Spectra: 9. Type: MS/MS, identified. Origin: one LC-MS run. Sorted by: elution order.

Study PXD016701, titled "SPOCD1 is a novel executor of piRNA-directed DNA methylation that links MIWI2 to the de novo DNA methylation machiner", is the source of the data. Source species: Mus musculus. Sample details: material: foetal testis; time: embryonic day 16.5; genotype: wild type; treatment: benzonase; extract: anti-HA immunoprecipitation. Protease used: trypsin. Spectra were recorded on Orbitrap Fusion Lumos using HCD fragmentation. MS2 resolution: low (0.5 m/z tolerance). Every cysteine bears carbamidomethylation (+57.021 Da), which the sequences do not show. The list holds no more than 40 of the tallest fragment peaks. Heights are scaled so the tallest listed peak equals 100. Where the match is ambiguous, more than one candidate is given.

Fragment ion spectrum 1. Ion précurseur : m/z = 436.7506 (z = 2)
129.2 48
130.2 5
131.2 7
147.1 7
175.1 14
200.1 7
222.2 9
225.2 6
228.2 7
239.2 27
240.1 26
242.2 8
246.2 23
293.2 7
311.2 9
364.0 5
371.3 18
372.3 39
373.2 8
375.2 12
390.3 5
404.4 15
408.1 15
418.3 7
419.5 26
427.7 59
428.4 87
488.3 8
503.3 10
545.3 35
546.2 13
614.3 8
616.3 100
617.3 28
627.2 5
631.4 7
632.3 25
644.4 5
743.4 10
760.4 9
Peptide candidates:
- QKAGLEAR | near certain
Residues whose order the peaks leave open: Q1-K2
Assignments:
175.1 y1
228.2 y2-H2O
239.2 b2-H2O
246.2 y2
311.2 b3-NH3
375.2 y3
427.7 parent-H2O(2+)
488.3 y4
545.3 y5
546.2 y5 isotope
616.3 y6
617.3 y6 isotope
627.2 b6

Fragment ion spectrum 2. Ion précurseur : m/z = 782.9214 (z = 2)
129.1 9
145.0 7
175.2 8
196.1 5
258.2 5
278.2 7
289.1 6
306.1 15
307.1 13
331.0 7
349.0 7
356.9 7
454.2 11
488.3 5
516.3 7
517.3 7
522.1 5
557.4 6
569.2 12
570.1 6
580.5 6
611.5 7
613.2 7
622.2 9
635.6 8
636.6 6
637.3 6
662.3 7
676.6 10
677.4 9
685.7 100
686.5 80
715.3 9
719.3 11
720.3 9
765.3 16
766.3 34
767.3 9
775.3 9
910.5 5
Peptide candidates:
- MQVYKDDQVVVIK | very likely
Residues whose order the peaks leave open: M1-Y4, K5-D6, V9-K13
Assignments:
129.1 y1-H2O
331.0 a3
522.1 b4
557.4 y5
622.2 a5
685.7 y6
765.3 b6

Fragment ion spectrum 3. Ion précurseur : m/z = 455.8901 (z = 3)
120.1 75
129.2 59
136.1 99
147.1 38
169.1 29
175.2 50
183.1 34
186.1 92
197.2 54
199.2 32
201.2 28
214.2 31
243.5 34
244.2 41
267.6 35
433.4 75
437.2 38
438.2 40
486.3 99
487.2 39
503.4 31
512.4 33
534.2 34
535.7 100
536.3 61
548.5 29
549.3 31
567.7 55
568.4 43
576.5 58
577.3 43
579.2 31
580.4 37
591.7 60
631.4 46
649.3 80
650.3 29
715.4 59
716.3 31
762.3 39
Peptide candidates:
- NVENFLDACRK | near certain
Residues whose order the peaks leave open: N1-V2, N4-F5, A8-R10
Assignments:
120.1 imm(F)
129.2 y1-H2O
147.1 y1
186.1 a2
214.2 b2
512.4 y8(2+)
534.2 y4
649.3 y5
650.3 y5 isotope
762.3 y6

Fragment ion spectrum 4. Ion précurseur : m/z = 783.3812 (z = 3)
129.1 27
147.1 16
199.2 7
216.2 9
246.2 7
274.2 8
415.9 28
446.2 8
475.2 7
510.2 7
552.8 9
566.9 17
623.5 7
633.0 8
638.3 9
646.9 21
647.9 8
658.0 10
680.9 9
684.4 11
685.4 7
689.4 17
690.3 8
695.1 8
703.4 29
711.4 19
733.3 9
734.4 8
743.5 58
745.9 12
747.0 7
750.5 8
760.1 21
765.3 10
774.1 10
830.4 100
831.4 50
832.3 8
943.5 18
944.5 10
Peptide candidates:
- SKDDSDKENICLLPEESIQK | near certain
Residues whose order the peaks leave open: S1-K2, S5-N9, S17-Q19
Assignments:
129.1 y1-H2O
147.1 y1
199.2 b2-NH3
216.2 b2
415.9 y7(2+)
446.2 b4
475.2 y4
510.2 b9(2+)
566.9 b10(2+)
646.9 b11(2+)
703.4 b12(2+)
733.3 y6
760.1 b13(2+)
830.4 y7
831.4 y7 isotope
943.5 y8
944.5 y8 isotope

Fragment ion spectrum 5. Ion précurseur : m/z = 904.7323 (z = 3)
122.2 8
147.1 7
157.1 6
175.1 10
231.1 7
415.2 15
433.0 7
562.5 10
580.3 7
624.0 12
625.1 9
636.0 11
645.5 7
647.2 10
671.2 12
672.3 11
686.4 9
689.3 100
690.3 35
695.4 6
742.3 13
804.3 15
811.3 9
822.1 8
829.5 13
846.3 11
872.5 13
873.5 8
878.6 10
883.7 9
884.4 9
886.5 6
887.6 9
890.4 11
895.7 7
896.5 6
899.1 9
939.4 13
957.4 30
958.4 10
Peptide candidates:
- VGETFHASQPSM(ox)TVDGFTDPSNSER | very likely
Residues whose order the peaks leave open: V1-H6, P10-T13, V14-T18, P20-E24
Assignments:
175.1 y1
415.2 b8(2+)
636.0 b12-H2O(2+)
671.2 b6
686.4 b13-H2O(2+)
689.3 y6
690.3 y6 isotope
695.4 b13(2+)
742.3 b7
804.3 y7
811.3 b8-H2O
822.1 b16-H2O(2+)
829.5 b8
878.6 y16(2+)
899.1 parent-H2O(3+)
939.4 b9-H2O
957.4 b9
958.4 b9 isotope

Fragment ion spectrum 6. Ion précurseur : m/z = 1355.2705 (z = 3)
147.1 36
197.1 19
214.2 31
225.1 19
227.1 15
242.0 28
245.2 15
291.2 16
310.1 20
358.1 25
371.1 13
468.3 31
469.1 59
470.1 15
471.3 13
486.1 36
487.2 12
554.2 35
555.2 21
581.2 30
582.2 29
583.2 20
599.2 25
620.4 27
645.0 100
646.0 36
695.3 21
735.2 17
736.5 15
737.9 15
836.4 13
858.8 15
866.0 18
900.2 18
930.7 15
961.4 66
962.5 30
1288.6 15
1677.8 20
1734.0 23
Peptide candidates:
- QLEDILSTYCVDNNQGGPAEEGAQGEPTEPEDTEKSR | very likely
Residues whose order the peaks leave open: Q1-L2, L6-T8, Y9-E20, G22-Q24, G25-E26, P27-E29, P30-E31, T33-R37
Assignments:
214.2 a2
225.1 b2-NH3
242.0 b2
371.1 b3
468.3 b4-H2O
469.1 b4-NH3
470.1 b4-NH3 isotope
486.1 b4
487.2 b4 isotope
581.2 b5-H2O
599.2 b5
620.4 y5
645.0 y11(2+)
695.3 b6-NH3
735.2 y6
737.9 y13(2+)
866.0 y16(2+)
900.2 b8
930.7 y17(2+)
961.4 y8
962.5 y8 isotope
1288.6 y11

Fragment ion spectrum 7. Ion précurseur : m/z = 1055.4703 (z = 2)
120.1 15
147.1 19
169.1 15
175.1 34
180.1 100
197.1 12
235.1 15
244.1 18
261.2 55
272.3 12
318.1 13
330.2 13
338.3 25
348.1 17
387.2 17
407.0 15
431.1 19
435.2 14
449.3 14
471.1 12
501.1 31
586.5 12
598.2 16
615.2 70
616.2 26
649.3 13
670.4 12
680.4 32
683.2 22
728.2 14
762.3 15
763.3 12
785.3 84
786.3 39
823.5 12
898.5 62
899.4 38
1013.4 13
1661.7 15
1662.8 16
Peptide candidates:
- LM(ox)STSNTWCDLGINYYR | near certain
Residues whose order the peaks leave open: L1-M2, S5-T7, W8-C9
Assignments:
175.1 y1
244.1 b2-NH3
261.2 b2
330.2 b3-H2O
338.3 y2
348.1 b3
431.1 b4-H2O
449.3 b4
501.1 y3
598.2 y4-NH3
615.2 y4
616.2 y4 isotope
680.4 y10(2+)
728.2 y5
785.3 y6
786.3 y6 isotope
898.5 y7
899.4 y7 isotope
1013.4 y8
1661.7 y13
1662.8 y13 isotope

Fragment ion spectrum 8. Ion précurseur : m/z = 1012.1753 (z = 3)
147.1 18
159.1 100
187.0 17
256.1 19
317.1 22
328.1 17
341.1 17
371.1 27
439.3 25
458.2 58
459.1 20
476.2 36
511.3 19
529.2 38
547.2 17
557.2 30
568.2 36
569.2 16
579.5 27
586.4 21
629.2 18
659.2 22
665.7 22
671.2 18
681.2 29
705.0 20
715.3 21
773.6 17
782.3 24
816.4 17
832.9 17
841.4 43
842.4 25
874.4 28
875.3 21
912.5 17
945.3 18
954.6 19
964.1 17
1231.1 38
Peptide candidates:
- SDWSVGTPGGVQEITYTVPADKCGLVIGK | very likely
Residues whose order the peaks leave open: S1-S4, G6-V18, P19-D21, K22-C23, L25-V26, I27-G28
Assignments:
147.1 y1
159.1 imm(W)
187.0 y2-NH3
317.1 y3
371.1 b3-H2O
458.2 b4-H2O
459.1 b4-H2O isotope
476.2 b4
511.3 y5-H2O
529.2 y5
547.2 a5
557.2 b5-H2O
568.2 y6-H2O
569.2 y6-H2O isotope
579.5 y11(2+)
586.4 y6
715.3 b7-H2O
874.4 y8
1231.1 y24(2+)

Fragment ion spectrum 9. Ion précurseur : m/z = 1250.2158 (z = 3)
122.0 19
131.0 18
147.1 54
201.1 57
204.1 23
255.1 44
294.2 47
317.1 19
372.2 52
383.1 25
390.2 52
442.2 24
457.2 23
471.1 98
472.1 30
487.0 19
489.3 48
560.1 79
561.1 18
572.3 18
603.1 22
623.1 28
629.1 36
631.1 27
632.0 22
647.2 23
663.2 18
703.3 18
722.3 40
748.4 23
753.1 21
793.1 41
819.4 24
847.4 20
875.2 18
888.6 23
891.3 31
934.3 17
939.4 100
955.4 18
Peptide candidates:
- (ac)-MESVAAESSPALENEHFQETPESNNSVYTSFM(ox)K | very likely
Residues whose order the peaks leave open: M1-S3, E7-S8, P10-Q18, E19-E22, S23-S26, V27-Y28, T29-F31
Assignments:
147.1 y1
294.2 y2
390.2 b3
471.1 b4-H2O
472.1 b4-H2O isotope
489.3 b4
560.1 b5
561.1 b5 isotope
629.1 y5
631.1 b6
647.2 y11(2+)
847.4 b8
875.2 y15(2+)
891.3 y7
934.3 b9
939.4 y16(2+) or y24(3+)